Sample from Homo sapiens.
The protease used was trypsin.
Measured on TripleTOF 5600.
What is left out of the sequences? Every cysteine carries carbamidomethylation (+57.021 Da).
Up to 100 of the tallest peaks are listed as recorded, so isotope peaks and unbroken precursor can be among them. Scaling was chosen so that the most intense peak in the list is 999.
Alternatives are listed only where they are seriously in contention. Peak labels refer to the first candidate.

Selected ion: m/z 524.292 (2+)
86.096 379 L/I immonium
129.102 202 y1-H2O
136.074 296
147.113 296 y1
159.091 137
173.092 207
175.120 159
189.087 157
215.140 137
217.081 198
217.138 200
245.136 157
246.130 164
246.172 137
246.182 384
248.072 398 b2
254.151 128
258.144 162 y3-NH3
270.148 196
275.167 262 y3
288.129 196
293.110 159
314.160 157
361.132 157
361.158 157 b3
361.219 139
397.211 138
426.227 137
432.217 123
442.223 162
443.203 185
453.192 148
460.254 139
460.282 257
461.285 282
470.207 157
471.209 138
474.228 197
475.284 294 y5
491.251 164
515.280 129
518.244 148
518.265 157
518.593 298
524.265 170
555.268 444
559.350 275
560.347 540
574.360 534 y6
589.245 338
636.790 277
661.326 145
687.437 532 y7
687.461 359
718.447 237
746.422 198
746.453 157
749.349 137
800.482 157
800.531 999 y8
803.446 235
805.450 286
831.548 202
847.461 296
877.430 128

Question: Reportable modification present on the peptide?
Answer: No reportable modification.

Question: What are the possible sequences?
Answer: SCILVSIAGK
Confidence: firm, 99%

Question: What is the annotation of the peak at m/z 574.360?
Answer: The peak at m/z 574.360 is the ion y6, which here means the last 6 residues (VSIAGK), charge 1+.

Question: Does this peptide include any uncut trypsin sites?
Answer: Zero missed sites.

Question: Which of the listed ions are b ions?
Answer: b2 and b3.

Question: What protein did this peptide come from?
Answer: Integrator complex subunit 11 (INTS11, Q5TA45), residues 18 to 27.